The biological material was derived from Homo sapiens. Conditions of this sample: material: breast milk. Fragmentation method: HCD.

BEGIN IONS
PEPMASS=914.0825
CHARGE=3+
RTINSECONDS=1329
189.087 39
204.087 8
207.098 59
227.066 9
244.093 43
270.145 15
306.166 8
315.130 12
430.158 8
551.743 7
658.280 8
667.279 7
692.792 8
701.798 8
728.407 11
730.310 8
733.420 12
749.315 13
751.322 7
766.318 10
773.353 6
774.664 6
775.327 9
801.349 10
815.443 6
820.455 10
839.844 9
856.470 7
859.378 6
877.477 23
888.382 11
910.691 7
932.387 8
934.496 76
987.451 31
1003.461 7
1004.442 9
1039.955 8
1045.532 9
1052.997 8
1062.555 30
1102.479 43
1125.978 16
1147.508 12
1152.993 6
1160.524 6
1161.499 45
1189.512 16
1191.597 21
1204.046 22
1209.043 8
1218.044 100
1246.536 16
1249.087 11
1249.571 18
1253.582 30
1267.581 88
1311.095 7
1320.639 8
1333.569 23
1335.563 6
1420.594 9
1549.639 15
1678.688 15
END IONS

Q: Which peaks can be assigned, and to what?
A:
ion	m/z
y2-H2O	189.087
y2	207.098
b2-NH3	227.066
b2	244.093
y3	306.166
b3	315.130
b4	430.158
b11²⁺	551.743
b14-H2O²⁺	658.280
b14²⁺	667.279
b15-H2O²⁺	701.798
b7	730.310
y7	733.420
b16-H2O²⁺	766.318
a8	773.353
b16²⁺	775.327
b8	801.349
y8	820.455
b17²⁺	839.844
y9	877.477
b9	888.382
b19²⁺	932.387
y10	934.496
b10	987.451
y11-NH3	1045.532
y11	1062.555
b11	1102.479
b23²⁺	1125.978
b24-NH3²⁺	1152.993
b24²⁺	1161.499
b12	1189.512
y12	1191.597
b25-H2O²⁺	1209.043
b25²⁺	1218.044
b13	1246.536
y26²⁺	1249.087
b26²⁺	1267.581
b27²⁺	1311.095
y13	1320.639
b14	1333.569
b15	1420.594
b16	1549.639
b17	1678.688

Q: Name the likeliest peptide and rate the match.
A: DQADGSRASVDSGSSEEQGGSSRALVST
Chance of being right: 0.99

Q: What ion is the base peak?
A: mz=1218.044; ion=b25²⁺; description=the first 25 residues (DQADGSRASVDSGSSEEQGGSSRAL), charge 2+

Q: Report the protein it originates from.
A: Polymeric immunoglobulin receptor (PIGR, P01833), residues 616 to 643.

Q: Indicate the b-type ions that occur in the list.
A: b2, b3, b4, b7, b8, b9, b10, b11, b12, b13, b14, b15, b16, b17, b19, b23, b24, b25, b26 and b27.

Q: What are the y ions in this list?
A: y2, y3, y7, y8, y9, y10, y11, y12, y13 and y26.